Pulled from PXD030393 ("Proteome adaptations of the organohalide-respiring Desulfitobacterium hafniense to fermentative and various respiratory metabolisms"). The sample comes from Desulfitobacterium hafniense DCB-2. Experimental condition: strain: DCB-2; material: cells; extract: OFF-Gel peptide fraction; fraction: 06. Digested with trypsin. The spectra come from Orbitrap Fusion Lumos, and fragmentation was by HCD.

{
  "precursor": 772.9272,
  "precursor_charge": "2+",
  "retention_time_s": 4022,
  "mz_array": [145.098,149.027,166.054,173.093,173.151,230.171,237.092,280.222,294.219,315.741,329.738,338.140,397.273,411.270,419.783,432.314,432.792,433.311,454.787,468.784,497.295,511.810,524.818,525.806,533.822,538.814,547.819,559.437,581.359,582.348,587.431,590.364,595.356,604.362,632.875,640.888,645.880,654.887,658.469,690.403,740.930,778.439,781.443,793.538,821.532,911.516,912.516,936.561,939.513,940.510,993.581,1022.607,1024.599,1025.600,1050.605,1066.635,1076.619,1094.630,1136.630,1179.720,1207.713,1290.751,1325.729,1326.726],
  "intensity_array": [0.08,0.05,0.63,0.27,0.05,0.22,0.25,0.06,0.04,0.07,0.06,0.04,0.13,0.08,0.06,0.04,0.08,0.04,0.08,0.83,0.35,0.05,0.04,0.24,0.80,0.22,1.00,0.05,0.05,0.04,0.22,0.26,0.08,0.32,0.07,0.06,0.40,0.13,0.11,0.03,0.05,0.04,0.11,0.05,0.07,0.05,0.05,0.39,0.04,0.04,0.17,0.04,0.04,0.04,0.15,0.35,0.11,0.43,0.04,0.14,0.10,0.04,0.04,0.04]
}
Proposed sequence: (tmt)-K(tmt)AYDGTITAM(ox)
Posterior probability: 0.99
Calculated monoisotopic mass: 1543.8322 Da
Error: +5.0 ppm
Bond coverage: 9 of 9
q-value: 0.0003
Termini: one end was not made by the enzyme
Stretches of unproven order: none
Matched peaks:
  166.054 y1+
  173.093 y2-CH4SO+
  230.171 tag ion
  237.092 y2+
  338.140 y3+
  497.295 b5++
  538.814 b6-H2O++
  547.819 b6++
  559.437 a1+
  587.431 b1+
  595.356 b7-H2O++
  604.362 b7++
  645.880 b8-H2O++
  654.887 b8++
  658.469 b2+
  690.403 b9++
  740.930 precursor-CH4SO++
  793.538 a3+
  821.532 b3+
  936.561 b4+
  993.581 b5+
  1066.635 a6+
  1076.619 b6-H2O+
  1094.630 b6+
  1179.720 a7+
  1207.713 b7+
  1290.751 b8-H2O+